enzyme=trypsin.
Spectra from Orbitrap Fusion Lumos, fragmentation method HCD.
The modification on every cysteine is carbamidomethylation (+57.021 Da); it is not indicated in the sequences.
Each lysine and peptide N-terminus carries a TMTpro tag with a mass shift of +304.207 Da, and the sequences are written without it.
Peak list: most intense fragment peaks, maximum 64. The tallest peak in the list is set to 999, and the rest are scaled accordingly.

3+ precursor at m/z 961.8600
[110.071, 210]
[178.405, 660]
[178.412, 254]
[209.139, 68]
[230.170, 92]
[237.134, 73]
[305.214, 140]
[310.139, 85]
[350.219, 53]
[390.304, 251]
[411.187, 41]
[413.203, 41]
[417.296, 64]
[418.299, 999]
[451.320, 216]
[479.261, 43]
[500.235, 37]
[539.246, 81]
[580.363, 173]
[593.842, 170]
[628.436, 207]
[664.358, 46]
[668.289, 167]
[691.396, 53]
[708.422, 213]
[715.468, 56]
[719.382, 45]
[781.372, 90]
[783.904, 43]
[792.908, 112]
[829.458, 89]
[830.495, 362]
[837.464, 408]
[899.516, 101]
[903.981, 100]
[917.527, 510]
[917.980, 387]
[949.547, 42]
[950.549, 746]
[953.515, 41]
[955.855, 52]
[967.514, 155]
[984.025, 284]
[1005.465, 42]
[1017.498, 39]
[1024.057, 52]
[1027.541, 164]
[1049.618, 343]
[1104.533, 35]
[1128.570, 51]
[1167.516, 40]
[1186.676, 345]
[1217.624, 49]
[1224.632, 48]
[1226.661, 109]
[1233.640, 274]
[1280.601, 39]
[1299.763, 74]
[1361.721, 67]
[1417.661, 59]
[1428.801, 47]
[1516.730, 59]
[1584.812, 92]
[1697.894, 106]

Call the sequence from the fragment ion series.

Precursor m/z = 961.8600, charge = 3+, neutral mass = 2882.558 Da.

y series read C-terminus first; origin at water plus a proton (19.018):
y1 451.320: +432.302 = K(+304.21)
y2 580.363: +129.043 = E
y3 708.422: +128.059 = Q
y4 837.464: +129.042 = E
y5 950.549: +113.085 = L/I
y6 1049.618: +99.069 = V
y7 1186.676: +137.058 = H
y8 1299.763: +113.087 = L/I
y9 1428.801: +129.038 = E
Subtract the last y ion from the whole peptide (MH+): 1454.76 = an open gap

Start at 1.007 (a proton) and follow the b series from the N-terminus:
b1 418.299: +417.292 = L/I with the terminal +304.21
b3 628.436: +210.137 = a mass that would fit L/I + P
b4 715.468: +87.032 = S
b5 830.495: +115.027 = D
b6 917.527: +87.032 = S
b 1226.661: +309.134 = an open gap
b 1584.812: +358.151 = an open gap
b 1697.894: +113.082 = L/I

b 1226.661 plus y 1428.801 differs from the neutral mass plus two protons by 229.11 = a mass that would fit Q + T

These steps get as far as L[210.137 Da]SDS[309.134 Da][229.11 Da]ELHVLEQEK, leaving the gaps open. Leu and Ile weigh the same, so both are written L.

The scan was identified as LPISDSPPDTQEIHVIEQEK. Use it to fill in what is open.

210.137 = PI (calculated 210.137)
309.134 = PPD (calculated 309.132)
229.11 = TQ (calculated 229.106)
Peptide mass: 2882.552 Da (calculated).

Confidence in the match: near certain, 99%
Labelled peaks: imm. H = 110.07, int(HV-28) = 209.14, int(HV) = 237.13, whole tag = 305.21, int(PPD) = 310.14, int(IHV) = 350.22, a1 = 390.30, int(PPDT) = 411.19, int(PISD) = 413.20, b1 = 418.30, y1 = 451.32, int(EIHV) = 479.26, int(IEQE) = 500.24, int(PPDTQ) = 539.25, y2 = 580.36, y7(2+) = 593.84, b3 = 628.44, int(PPDTQE) = 668.29, y3-17 = 691.40, y3 = 708.42, b4 = 715.47, y11(2+) = 829.46, b5 = 830.50, y4 = 837.46, b6-18 = 899.52, b6 = 917.53, b14(2+) = 917.98, y5 = 950.55, precursor-18(3+) = 955.86, b15(2+) = 967.51, y14(2+) = 984.03, b16(2+) = 1024.06, y15(2+) = 1027.54, y6 = 1049.62, y17(2+) = 1128.57, y7 = 1186.68, y19-18(2+) = 1224.63, b9 = 1226.66, y19(2+) = 1233.64, y8 = 1299.76, y9 = 1428.80, b12 = 1584.81, b13 = 1697.89